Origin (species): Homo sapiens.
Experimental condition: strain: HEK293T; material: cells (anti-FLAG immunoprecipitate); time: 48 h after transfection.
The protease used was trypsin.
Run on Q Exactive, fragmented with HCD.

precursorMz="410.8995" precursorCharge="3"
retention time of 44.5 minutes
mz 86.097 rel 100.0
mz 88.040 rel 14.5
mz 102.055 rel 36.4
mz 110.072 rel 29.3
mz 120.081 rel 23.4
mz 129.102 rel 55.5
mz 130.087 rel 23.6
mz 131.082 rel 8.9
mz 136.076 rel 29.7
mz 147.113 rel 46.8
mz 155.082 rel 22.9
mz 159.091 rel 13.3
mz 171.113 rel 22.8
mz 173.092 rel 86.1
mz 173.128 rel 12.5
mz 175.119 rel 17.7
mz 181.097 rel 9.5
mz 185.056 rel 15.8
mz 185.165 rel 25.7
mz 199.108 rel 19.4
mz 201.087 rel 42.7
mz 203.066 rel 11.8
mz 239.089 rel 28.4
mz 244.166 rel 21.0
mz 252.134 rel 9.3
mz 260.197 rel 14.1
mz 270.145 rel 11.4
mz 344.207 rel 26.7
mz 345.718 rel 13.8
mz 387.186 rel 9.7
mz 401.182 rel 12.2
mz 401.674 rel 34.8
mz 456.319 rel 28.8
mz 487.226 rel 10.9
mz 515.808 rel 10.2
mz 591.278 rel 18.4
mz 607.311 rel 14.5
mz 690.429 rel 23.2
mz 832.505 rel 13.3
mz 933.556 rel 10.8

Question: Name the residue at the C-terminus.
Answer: K = lysine.

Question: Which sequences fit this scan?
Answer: AEPTAAPHPVLK, probability 0.99

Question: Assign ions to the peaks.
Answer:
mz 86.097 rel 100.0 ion immonium L/I
mz 88.040 rel 14.5 ion unknown
mz 102.055 rel 36.4 ion immonium E
mz 110.072 rel 29.3 ion immonium H
mz 120.081 rel 23.4 ion unknown
mz 129.102 rel 55.5 ion y1-H2O+
mz 130.087 rel 23.6 ion y1-NH3+
mz 131.082 rel 8.9 ion unknown
mz 136.076 rel 29.7 ion unknown
mz 147.113 rel 46.8 ion y1+
mz 155.082 rel 22.9 ion unknown
mz 159.091 rel 13.3 ion unknown
mz 171.113 rel 22.8 ion internal PT-CO
mz 173.092 rel 86.1 ion a2+
mz 173.128 rel 12.5 ion unknown
mz 175.119 rel 17.7 ion unknown
mz 181.097 rel 9.5 ion internal PT-H2O
mz 185.056 rel 15.8 ion unknown
mz 185.165 rel 25.7 ion unknown
mz 199.108 rel 19.4 ion internal PT
mz 201.087 rel 42.7 ion b2+
mz 203.066 rel 11.8 ion unknown
mz 239.089 rel 28.4 ion unknown
mz 244.166 rel 21.0 ion unknown
mz 252.134 rel 9.3 ion unknown
mz 260.197 rel 14.1 ion y2+
mz 270.145 rel 11.4 ion a3+
mz 344.207 rel 26.7 ion y10+++
mz 345.718 rel 13.8 ion y6++
mz 387.186 rel 9.7 ion unknown
mz 401.182 rel 12.2 ion unknown
mz 401.674 rel 34.8 ion unknown
mz 456.319 rel 28.8 ion y4+
mz 487.226 rel 10.9 ion unknown
mz 515.808 rel 10.2 ion y10++
mz 591.278 rel 18.4 ion unknown
mz 607.311 rel 14.5 ion unknown
mz 690.429 rel 23.2 ion y6+
mz 832.505 rel 13.3 ion y8+
mz 933.556 rel 10.8 ion y9+